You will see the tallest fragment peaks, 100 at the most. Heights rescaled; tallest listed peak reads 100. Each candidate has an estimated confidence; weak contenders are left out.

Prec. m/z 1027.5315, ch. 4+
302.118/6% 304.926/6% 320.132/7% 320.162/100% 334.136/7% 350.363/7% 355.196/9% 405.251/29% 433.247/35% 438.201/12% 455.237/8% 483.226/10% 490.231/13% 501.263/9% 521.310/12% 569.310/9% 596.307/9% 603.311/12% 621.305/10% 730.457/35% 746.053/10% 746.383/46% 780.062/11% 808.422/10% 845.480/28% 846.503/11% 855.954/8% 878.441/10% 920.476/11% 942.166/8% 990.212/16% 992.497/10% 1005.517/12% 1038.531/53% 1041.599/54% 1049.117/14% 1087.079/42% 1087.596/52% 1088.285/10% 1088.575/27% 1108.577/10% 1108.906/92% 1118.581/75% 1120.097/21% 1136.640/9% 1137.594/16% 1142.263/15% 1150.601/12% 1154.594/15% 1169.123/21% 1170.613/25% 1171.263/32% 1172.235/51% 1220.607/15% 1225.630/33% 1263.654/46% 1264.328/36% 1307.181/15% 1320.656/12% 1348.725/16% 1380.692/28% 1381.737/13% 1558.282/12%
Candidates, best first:
1. YGVIYSTPLPEKFFQTPEGLSHGIQM[Oxidation]EPVDLTVNKR [0.90]
Elemental formula: C187H288N46O56S
Theoretical neutral mass: 4106.0823 Da
Precursor mass error: +3.5 ppm
Protein: Krueppel-like factor 3 (KLF3, P57682)
Protein's organism: Homo sapiens
Order not shown by the fragments: Y1-V3, P8-L9, P10-E11, F13-T16, P17-E18, G19-L20, S21-H22, G23-E27, P28-V29, L31-R36
Identified fragments:
320.162  b3
355.196  int(PEK)
405.251  a4
433.247  b4
521.310  y9(2+)
596.307  b5
621.305  int(PEGLSH)
730.457  y6
746.053  y20(3+)
808.422  y14(2+)
845.480  y7
920.476  y16(2+)
1005.517  y18(2+)
1038.531  y27(3+)
1041.599  y9
1108.577  y29(3+)
1118.581  y20(2+)
1142.263  y30(3+)
1171.263  y31(3+)
1220.607  b11
1225.630  y32(3+)
1348.725  b12

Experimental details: Source organism: Homo sapiens. The sample: treatment: SP1 motif DNA; method: label-free; reduction/alkylation: TCEP and MMTS. Cleaved with trypsin. MS2 fragmentation method: HCD.